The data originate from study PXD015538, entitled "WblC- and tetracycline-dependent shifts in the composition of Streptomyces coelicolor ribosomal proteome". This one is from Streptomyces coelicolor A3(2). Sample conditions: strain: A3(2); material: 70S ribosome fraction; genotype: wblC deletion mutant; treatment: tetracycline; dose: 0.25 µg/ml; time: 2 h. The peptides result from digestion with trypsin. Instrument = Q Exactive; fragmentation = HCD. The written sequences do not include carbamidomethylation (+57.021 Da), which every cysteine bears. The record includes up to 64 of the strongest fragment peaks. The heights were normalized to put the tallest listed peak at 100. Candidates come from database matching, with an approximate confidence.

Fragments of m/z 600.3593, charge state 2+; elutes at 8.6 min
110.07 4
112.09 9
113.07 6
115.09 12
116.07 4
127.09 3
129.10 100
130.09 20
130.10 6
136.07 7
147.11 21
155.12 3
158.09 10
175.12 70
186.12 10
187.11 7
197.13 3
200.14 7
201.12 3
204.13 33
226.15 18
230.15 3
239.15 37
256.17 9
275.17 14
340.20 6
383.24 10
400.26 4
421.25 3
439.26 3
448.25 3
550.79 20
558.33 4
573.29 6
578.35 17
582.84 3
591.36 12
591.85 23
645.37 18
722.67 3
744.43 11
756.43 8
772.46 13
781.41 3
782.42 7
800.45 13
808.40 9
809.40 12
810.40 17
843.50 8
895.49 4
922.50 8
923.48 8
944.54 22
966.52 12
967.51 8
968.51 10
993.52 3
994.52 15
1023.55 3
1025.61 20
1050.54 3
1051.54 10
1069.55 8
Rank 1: VRTVVSGTPKR
Confidence in the match: very strong, 99%
PTMs: none; Error: -8.8 ppm; Intensity explained: 38%; Bond coverage: 7 of 10; Taxon: Streptomyces coelicolor; Precursor neutral mass: 1198.704 Da; Residues the ladder does not order: V1-R2, G7-T8, P9-K10
Fragment matches: 112.09 imm. R-17; 158.09 y1-17; 175.12 y1; 239.15 b2-17; 256.17 b2; 340.20 b3-17; 383.24 y3-17; 400.26 y3; 439.26 b4-17; 558.33 y5; 591.36 prec-18(2+); 591.85 prec-17(2+); 645.37 y6; 744.43 y7; 772.46 a8; 800.45 b8; 843.50 y8; 944.54 y9; 1025.61 b10